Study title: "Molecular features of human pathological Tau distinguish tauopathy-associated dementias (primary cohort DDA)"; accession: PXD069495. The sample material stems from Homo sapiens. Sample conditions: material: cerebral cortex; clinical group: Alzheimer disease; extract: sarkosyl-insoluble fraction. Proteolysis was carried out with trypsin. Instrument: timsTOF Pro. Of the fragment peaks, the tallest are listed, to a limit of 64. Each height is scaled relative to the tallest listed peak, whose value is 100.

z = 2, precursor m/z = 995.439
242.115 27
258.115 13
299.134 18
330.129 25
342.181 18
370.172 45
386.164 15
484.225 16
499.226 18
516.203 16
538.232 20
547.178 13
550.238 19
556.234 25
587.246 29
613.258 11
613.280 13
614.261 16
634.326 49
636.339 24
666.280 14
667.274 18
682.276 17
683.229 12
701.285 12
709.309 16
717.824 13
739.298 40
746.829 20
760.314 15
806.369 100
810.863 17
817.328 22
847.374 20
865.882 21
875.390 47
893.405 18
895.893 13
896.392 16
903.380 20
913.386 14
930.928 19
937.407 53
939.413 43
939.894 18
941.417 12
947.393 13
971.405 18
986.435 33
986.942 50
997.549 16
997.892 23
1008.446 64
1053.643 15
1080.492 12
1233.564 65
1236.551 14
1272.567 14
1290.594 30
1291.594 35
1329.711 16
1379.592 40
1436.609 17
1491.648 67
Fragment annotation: 634.326 y5; 806.369 y7 +GD; 937.407 y8 +M; 1008.446 y9 +A; 1233.564 y12 +PGA; 1290.594 y13 +G; 717.824 y15^2 +GS; 1491.648 y16 +G; 810.863 y17^2 +E; 903.380 y20^2 +GGA; 242.115 b3 +[Acetyl]-AAG; 299.134 b4 +G; 370.172 b5 +A; 556.234 b7 +EG; 613.258 b8 +G; 1272.567 y13-18; 709.309 y15-17^2; 865.882 y19-18^2; 538.232 b7-18; 682.276 b9-18; 739.298 b10-18; 986.435 parent-18^2; 986.942 parent-17^2; 1291.594 y13+i
Putative peptide: [Acetyl]-AAGGAEGGSGPGAAMGDC[Propionamide]AEIK, confident
Mods: acetylation on the N-terminus and propionamide on C18
Molecular formula: C79H128N24O32S2
Calculated monoisotopic mass: 1988.8568 Da
Bonds covered: 13 of 21
Stretches of unproven order: A1-A2, P11-A13, G16-D17, C18-K22